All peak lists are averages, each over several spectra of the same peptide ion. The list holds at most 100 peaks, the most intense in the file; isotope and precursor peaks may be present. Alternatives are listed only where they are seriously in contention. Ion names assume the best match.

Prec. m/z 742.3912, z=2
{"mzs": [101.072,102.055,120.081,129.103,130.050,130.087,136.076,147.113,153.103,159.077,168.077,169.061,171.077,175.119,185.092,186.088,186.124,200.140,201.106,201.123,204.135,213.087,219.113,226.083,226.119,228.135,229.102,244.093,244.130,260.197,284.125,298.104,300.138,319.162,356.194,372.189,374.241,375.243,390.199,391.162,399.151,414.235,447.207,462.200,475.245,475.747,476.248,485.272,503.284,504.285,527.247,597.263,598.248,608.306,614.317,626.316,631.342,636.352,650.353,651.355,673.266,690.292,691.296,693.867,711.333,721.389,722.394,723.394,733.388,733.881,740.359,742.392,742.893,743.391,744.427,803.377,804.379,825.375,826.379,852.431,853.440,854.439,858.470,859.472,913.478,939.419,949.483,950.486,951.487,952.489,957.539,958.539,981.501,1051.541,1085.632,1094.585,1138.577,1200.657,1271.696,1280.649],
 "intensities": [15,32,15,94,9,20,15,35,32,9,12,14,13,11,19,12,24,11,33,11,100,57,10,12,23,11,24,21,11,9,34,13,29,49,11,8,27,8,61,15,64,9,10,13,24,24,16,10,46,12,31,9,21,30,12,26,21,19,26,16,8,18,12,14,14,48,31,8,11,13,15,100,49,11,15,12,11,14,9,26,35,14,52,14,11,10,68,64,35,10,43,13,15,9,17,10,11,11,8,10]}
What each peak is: {"147.113": "y1 +K", "204.135": "y2 +G", "319.162": "y3 +D", "390.199": "y4 +A", "503.284": "y5 +I", "631.342": "y6 +Q", "744.427": "y7 +I", "858.470": "y8 +N", "957.539": "y9 +V", "1085.632": "y10 +K", "1200.657": "y11 +D", "1271.696": "y12 +A", "636.352": "y12(2+)", "693.867": "y13(2+) +D", "213.087": "b2 +PD", "284.125": "b3 +A", "399.151": "b4 +D", "527.247": "b5 +K", "626.316": "b6 +V", "740.359": "b7 +N", "853.440": "b8 +I", "981.501": "b9 +Q", "1094.585": "b10 +I", "1280.649": "b12 +AD", "129.103": "y1-H2O", "130.087": "y1-NH3", "186.124": "y2-H2O", "372.189": "y4-H2O", "485.272": "y5-H2O", "614.317": "y6-NH3", "608.306": "b6-H2O", "185.092": "a2", "733.388": "precursor-H2O(2+)", "733.881": "precursor-NH3(2+)", "742.392": "precursor(2+)", "200.140": "NI-CO internal", "228.135": "NI internal", "244.093": "ADG internal", "244.130": "DK internal", "356.194": "NIQ internal", "414.235": "ADKV internal", "101.072": "imm. Q", "504.285": "y5+i", "742.893": "precursor(2+)+i", "743.391": "precursor(2+)+2i", "854.439": "b8+i", "859.472": "y8+i", "958.539": "y9+i"}
Top candidate: PDADKVNIQIADGK
Confidence in the match: confident, 99%
Monoisotopic mass: 1482.7678 Da; Share of listed intensity explained: 58%; From protein: Potassium binding protein Kbp (kbp, P0ADE6); Position in protein: 41-54; Protein's organism: Escherichia coli

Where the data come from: Origin (species): Escherichia coli. Fragmentation by HCD.